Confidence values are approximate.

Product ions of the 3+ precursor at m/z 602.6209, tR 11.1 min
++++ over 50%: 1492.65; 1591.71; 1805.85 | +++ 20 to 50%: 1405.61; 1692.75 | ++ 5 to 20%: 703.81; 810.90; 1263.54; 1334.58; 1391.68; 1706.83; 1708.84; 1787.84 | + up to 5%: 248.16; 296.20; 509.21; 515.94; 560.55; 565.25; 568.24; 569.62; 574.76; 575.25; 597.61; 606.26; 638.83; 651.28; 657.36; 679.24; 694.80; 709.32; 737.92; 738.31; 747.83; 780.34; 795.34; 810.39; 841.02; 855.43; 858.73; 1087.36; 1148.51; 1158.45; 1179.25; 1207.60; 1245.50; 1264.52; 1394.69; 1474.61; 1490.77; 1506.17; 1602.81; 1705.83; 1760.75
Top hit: LTVSAADGSSHAC(+57.02)VSDTK [99%]
Elemental formula: C72H120N22O30S
Theoretical neutral mass: 1804.8261 Da
Share of listed intensity explained: 73%
Bond coverage: 9 of 17
Cleavage: one end was not made by the enzyme
Interpreted peaks:
mz,ion
248.16,y(2) +TK
709.32,y(6)
1148.51,y(11)
574.76,y(11) 2+
1263.54,y(12) +D
1334.58,y(13) +A
1405.61,y(14) +A
1492.65,y(15) +S
1591.71,y(16) +V
1692.75,y(17) +T
1245.50,y(12)-H2O
694.80,y(14)-NH3 2+
1474.61,y(15)-H2O
738.31,y(15)-NH3 2+
296.20,b(3)-H2O
1805.85,parent

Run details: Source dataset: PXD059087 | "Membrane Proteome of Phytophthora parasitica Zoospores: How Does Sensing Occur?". Sample organism: Phytophthora nicotianae. Conditions of this sample: material: zoospore flagella membrane fraction; time: zoospore stage; medium: V8 liquid medium, then 2% water agar for 7 days, zoospores released in water; extract: membrane-enriched (Mem-PER), SDS-PAGE gel band in-gel tryptic digest. Digestion of the proteins employed trypsin. The instrument used was timsTOF Pro.